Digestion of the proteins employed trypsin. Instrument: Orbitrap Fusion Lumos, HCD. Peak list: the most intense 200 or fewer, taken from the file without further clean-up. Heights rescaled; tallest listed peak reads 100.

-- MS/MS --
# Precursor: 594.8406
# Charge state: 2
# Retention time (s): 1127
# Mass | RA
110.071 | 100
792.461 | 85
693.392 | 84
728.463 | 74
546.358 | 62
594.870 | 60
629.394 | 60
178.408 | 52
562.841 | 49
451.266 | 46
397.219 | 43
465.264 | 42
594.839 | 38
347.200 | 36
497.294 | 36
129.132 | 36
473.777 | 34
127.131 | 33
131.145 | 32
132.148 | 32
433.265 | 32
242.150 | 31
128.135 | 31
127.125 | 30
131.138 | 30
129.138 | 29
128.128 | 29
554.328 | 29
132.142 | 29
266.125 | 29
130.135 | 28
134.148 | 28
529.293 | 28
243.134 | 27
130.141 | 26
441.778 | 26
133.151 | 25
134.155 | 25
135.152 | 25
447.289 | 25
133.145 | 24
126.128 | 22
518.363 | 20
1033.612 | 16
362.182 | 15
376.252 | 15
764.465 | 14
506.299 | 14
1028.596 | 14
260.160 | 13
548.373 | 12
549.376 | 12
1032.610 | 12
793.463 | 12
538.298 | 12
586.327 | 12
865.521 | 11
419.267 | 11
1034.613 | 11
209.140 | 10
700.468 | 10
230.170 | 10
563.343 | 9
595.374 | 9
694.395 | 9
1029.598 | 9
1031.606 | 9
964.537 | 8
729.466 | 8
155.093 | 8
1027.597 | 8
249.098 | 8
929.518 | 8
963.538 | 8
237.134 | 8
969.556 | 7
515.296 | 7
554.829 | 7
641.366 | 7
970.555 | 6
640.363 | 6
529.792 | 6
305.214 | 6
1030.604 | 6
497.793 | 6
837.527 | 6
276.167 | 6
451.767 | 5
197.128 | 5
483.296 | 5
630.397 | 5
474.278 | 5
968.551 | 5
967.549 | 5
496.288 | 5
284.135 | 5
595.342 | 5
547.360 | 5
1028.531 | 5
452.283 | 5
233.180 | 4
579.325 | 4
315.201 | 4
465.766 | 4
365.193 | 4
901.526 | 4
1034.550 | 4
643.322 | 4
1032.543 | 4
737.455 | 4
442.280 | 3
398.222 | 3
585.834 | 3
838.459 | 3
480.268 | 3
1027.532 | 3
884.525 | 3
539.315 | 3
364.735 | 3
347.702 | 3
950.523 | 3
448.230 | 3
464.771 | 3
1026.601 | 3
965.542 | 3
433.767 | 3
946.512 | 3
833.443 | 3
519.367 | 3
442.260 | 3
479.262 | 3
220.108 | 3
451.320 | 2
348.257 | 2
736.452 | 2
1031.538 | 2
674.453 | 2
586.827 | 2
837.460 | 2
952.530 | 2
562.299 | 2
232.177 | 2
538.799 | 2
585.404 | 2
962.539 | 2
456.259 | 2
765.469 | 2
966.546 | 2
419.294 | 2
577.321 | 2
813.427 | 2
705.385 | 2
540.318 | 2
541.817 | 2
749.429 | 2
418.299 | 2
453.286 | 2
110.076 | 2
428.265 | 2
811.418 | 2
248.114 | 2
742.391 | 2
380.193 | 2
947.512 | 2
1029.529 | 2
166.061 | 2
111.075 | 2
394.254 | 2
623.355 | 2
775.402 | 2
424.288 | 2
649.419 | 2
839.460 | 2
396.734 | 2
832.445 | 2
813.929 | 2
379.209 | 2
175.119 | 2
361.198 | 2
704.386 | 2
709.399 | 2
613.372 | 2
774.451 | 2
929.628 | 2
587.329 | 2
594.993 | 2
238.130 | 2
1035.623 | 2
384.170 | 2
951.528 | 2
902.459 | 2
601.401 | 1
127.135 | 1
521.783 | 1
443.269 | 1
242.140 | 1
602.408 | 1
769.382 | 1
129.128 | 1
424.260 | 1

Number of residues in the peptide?
Its length is 8 residues.

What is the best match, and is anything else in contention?
* [TMTpro]-AAVM[Oxidation]VHQL | 99%

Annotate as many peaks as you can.
110.071	imm H
792.461	b5
693.392	b4
728.463	b5-CH4SO
546.358	b3
629.394	b4-CH4SO
562.841	precursor-CH4SO++
397.219	y3
465.264	b6++
594.839	precursor++
129.132	reporter
127.131	reporter
131.145	reporter
132.148	reporter
242.150	y2-H2O
128.135	reporter
127.125	reporter
131.138	reporter
129.138	reporter
128.128	reporter
132.142	reporter
130.135	reporter
134.148	reporter
529.293	b7++
243.134	y2-NH3
130.141	reporter
133.151	reporter
134.155	reporter
135.152	reporter
447.289	b2
133.145	reporter
126.128	reporter
518.363	a3
376.252	b1
764.465	a5
260.160	y2
793.463	b5 iso1
586.327	precursor-NH3++
865.521	b6-CH4SO
563.343	precursor-CH4SO++ iso1
694.395	b4 iso1
729.466	b5-CH4SO iso1
929.518	b6
529.792	b7++ iso1
305.214	intact tag
630.397	b4-CH4SO iso1
496.288	y4
595.342	precursor++ iso1
547.360	b3 iso1
579.325	y5-CH4SO
465.766	b6++ iso1
365.193	int VHQ
901.526	a6
643.322	y5
398.222	y3 iso1
585.834	precursor-H2O++
519.367	a3 iso1
479.262	y4-NH3
348.257	a1
586.827	precursor-NH3++ iso1
456.259	b6-H2O++
765.469	a5 iso1
419.294	a2
813.427	y7
749.429	y7-CH4SO
742.391	y6
380.193	y3-NH3
111.075	imm H iso1
379.209	y3-H2O
774.451	b5-H2O
587.329	precursor-NH3++ iso2
384.170	int M[Oxidation]VH
127.135	reporter
129.128	reporter

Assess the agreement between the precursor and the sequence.
theoretical_mz=594.8401; error=+0.8 ppm.